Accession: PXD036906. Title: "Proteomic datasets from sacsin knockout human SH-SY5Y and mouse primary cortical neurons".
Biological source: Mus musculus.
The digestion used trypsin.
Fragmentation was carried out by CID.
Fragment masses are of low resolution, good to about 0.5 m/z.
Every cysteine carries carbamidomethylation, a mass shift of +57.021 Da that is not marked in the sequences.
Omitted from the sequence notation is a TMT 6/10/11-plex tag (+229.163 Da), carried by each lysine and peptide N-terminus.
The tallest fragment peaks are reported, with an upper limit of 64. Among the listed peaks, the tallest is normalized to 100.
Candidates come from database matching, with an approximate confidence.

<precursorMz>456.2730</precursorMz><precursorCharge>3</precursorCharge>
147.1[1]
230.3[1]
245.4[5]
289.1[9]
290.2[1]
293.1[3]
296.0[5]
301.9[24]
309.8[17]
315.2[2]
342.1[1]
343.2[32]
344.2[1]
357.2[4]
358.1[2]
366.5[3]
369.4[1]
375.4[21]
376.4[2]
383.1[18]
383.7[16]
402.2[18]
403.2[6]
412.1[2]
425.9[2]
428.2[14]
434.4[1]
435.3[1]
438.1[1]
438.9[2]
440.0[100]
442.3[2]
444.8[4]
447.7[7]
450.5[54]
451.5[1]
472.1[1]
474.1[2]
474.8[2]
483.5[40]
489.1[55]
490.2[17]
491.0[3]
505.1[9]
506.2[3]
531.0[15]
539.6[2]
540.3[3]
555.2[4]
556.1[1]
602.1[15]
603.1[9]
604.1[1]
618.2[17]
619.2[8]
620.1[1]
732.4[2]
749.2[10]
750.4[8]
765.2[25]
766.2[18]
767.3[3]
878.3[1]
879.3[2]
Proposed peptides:
- QFLFLSINR | 99%
PTMs: only the fixed ones | Share of listed intensity explained: 68% | Cleavages seen: 5 of 8 | Protein match: Alpha-1,3/1,6-mannosyltransferase ALG2 (Alg2, Q9DBE8) | Position in protein: 225-233 | Organism: Mus musculus | Precursor neutral mass: 1365.797 Da
What each peak is:
- 440.0: b5^2
- 489.1: y4
- 450.5: parent-H2O^3
- 483.5: b6^2
- 765.2: b4
- 301.9: y5^2
- 375.4: y6^2
- 402.2: y3
- 383.1: b4^2
- 490.2: y4 isotope
- 618.2: b3
- 602.1: y5
- 749.2: y6
- 289.1: y2
- 505.1: b2 or y8^2
- 619.2: b3 isotope
- 403.2: y3 isotope
- 539.6: b7^2